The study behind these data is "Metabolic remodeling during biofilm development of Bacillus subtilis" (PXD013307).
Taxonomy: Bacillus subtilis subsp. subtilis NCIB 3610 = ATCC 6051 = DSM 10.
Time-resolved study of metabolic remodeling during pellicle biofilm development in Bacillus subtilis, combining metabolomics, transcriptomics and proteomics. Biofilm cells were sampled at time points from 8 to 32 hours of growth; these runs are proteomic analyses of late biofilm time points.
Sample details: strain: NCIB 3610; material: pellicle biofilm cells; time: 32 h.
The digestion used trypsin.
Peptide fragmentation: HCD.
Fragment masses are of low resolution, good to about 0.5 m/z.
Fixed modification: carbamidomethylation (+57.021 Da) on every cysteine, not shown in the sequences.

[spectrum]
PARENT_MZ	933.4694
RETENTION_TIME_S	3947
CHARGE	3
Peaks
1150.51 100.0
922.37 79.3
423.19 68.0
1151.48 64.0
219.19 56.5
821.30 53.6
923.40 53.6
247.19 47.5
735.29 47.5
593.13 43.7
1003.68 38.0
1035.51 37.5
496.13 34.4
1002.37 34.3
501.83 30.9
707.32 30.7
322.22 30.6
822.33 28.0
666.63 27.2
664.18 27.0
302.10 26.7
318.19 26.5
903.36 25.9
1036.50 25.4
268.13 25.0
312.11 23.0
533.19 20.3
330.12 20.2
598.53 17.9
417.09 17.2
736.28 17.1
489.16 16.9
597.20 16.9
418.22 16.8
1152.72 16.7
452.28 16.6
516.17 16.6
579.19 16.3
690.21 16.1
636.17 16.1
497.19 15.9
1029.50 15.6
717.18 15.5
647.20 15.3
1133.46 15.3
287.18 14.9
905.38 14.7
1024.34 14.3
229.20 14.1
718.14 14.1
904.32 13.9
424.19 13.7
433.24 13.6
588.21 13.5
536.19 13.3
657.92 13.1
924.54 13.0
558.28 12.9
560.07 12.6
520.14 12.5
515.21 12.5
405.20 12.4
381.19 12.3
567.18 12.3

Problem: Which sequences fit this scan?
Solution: FVASQMAPAVLDTMSVDLTNNGLTFR (confident, 99%)

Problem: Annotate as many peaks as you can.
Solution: 322.22 y(2); 423.19 y(3); 536.19 y(4); 593.13 y(5); 707.32 y(6); 821.30 y(7); 922.37 y(8); 1035.51 y(9); 1150.51 y(10); 247.19 b(2); 318.19 b(3); 533.19 b(5); 664.18 b(6); 735.29 b(7); 903.36 b(9); 1002.37 b(10); 501.83 b(10)^2+; 905.38 y(8)-17; 515.21 b(5)-18; 516.17 b(5)-17; 647.20 b(6)-17; 219.19 a(2); 405.20 b(4) or y(3)-18; 1133.46 y(21)^2+ or y(10)-17; 424.19 y(3) isotope; 736.28 b(7) isotope; 822.33 y(7) isotope; 904.32 b(9) isotope; 923.40 y(8) isotope; 1036.50 y(9) isotope; 1151.48 y(10) isotope

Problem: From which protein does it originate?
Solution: DNA topoisomerase 1 (topA, P39814), residues 378 to 403.

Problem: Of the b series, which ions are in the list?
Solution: b2, b3, b5, b6, b7, b9 and b10.

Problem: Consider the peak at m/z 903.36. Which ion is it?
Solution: The ion at m/z 903.36 is b(9), corresponding to the first 9 residues (FVASQMAPA), charge 1+.